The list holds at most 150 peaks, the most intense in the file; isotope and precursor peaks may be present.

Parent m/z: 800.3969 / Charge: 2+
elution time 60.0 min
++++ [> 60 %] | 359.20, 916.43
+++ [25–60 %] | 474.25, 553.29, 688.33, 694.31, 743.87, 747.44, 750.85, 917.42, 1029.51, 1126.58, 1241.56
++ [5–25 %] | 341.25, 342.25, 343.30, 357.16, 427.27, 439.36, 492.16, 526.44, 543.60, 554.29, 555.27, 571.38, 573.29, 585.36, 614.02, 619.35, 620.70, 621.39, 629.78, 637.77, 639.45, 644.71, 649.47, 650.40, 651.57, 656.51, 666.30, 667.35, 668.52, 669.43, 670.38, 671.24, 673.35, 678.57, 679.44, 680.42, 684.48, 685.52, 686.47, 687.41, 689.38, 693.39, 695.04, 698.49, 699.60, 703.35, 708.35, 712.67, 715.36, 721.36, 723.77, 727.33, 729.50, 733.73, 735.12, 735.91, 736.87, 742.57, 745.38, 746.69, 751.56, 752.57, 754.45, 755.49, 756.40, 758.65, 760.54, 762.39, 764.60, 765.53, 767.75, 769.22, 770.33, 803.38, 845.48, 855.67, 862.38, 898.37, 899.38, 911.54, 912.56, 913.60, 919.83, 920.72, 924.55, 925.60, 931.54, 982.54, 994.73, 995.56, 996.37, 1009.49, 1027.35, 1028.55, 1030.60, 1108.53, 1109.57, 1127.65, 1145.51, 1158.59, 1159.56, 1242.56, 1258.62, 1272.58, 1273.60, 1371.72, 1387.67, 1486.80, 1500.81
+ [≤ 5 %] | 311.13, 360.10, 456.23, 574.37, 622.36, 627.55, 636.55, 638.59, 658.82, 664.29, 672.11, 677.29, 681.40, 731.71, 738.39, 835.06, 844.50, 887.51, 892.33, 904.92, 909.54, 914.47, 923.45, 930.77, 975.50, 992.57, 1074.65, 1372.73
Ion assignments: 359.20 = y(3) | 474.25 = y(4) | 573.29 = y(5) | 688.33 = y(6) | 803.38 = y(7) | 916.43 = y(8) | 1029.51 = y(9) | 1158.59 = y(10) | 1272.58 = y(11) | 1371.72 = y(12) | 684.48 = b(6) | 912.56 = b(8) | 1027.35 = b(9) | 1126.58 = b(10) | 1241.56 = b(11) | 456.23 = y(4)-H2O | 670.38 = y(6)-H2O | 898.37 = y(8)-H2O | 899.38 = y(8)-NH3 | 553.29 = b(5)-H2O | 666.30 = b(6)-H2O | 1009.49 = b(9)-H2O | 1108.53 = b(10)-H2O | 360.10 = y(3) isotope | 574.37 = y(5) isotope | 689.38 = y(6) isotope | 913.60 = b(8) isotope | 917.42 = y(8) isotope | 1030.60 = y(9) isotope | 1127.65 = b(10) isotope | 1159.56 = y(10) isotope | 1242.56 = b(11) isotope | 1273.60 = y(11) isotope | 1372.73 = y(12) isotope
Best match: EVVNELLDDVDPSR
Posterior probability: 0.99
Modified residues: none
Elemental formula: C67H110N18O27
Bond coverage: 10 of 13
Protein: Cytochrome c oxidase subunit IV (TCDM_05015, V5BF65)
Species: Trypanosoma cruzi
Measured neutral mass: 1598.779 Da
Order not shown by the fragments: E1-V2, P12-R14

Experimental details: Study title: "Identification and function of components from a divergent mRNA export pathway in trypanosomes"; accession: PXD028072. Sample origin: Trypanosoma cruzi Dm28c. Conditions of this sample: strain: Dm28c; genotype: wild type. Digested with trypsin. Acquired on LTQ Orbitrap XL ETD. Fragment m/z values are accurate only to about 0.5.